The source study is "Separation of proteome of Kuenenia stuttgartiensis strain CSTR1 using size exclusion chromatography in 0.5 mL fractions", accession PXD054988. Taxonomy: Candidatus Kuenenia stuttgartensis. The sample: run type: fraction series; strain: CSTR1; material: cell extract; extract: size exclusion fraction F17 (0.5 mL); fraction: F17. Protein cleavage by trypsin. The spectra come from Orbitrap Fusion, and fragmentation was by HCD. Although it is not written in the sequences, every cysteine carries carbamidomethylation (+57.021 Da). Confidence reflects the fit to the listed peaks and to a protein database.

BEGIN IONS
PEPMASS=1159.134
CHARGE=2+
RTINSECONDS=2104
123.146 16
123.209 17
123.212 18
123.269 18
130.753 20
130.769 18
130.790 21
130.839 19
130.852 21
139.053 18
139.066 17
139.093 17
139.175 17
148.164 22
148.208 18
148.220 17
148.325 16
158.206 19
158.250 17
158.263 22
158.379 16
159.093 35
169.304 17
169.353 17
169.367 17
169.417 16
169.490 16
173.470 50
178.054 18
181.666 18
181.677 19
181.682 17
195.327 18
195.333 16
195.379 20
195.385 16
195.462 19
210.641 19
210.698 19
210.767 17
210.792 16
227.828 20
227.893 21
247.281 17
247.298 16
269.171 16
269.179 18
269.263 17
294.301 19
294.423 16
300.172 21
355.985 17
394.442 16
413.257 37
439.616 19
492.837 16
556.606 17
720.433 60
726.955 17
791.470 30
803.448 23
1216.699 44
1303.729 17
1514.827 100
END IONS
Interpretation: ILWLNYPNSPTGAVAPLSYLK
How sure: fairly high
Modified residues: none | Molecular formula: C111H169N25O29 | Bonds covered: 6 of 20 | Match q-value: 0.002 | Protein match: LL-diaminopimelate aminotransferase (dapC, Q1Q3U7) | Position in protein: 170-190
Interpreted peaks: {"1514.827": "y15", "720.433": "y6", "1216.699": "y12", "413.257": "b3", "159.093": "Imm-W", "791.470": "y7", "803.448": "b6", "1303.729": "y13"}